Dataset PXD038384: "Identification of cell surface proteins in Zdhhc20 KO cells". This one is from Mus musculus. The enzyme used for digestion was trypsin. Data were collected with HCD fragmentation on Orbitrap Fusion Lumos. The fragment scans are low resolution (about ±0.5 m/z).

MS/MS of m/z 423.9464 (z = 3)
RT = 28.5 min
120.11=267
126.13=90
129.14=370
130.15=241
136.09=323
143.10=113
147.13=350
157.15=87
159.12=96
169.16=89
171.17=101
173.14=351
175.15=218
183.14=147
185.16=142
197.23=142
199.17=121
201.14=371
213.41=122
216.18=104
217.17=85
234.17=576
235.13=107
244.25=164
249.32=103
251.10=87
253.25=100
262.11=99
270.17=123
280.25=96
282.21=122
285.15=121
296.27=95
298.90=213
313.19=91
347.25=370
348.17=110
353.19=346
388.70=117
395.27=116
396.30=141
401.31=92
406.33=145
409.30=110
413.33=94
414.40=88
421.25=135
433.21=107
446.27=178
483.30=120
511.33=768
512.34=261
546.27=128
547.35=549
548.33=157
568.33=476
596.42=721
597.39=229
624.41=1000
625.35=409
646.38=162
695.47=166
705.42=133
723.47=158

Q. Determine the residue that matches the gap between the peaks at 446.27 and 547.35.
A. Spacing 101.08 -> threonine (T), residue mass 101.05.

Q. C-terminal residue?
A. Lysine, K.

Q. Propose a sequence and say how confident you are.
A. IRAIGLVTVISK (99%)

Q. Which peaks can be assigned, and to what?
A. 129.14 (y1-18) | 136.09 (b2^2) | 147.13 (y1) | 171.17 (b3^2) | 216.18 (y2-18) | 234.17 (y2) | 270.17 (b2) | 313.19 (a3 or b6^2) | 347.25 (y3) | 446.27 (y4) | 483.30 (a5) | 511.33 (b5) | 512.34 (b5 M+1) | 547.35 (y5) | 548.33 (y5 M+1) | 624.41 (b6) | 625.35 (b6 M+1) | 646.38 (y6) | 723.47 (b7)

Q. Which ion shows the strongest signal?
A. Identity of m/z 624.41: b6 - the first 6 residues (IRAIGL), charge 1+.